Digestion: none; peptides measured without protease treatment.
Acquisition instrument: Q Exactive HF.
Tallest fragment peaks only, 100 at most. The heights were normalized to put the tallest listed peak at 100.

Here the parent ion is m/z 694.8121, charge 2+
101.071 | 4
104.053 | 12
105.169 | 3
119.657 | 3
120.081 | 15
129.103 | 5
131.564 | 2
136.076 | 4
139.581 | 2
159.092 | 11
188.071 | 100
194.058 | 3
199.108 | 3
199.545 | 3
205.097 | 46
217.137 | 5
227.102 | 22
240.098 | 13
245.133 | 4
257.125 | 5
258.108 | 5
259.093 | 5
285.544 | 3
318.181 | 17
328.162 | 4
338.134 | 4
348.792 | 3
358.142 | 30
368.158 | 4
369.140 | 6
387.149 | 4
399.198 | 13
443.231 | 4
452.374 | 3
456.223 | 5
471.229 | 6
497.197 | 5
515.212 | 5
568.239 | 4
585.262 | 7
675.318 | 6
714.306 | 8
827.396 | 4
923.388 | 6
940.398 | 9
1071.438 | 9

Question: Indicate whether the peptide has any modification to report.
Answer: No modification to report.

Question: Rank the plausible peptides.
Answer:
* AQQQEEPEMLW (confidence 0.99)

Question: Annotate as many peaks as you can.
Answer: y1 at 205.10; internal PEM at 358.14; y2 at 318.18; immonium M at 104.05; immonium W at 159.09; b8 at 940.40; b9 at 1071.44; b6 at 714.31; b5 at 585.26; internal QEE-H2O at 369.14; internal PEML at 471.23; y5 at 675.32; internal QQEE at 515.21; b4 at 456.22; b3 at 328.16; internal QEE at 387.15; b5-NH3 at 568.24; immonium Q at 101.07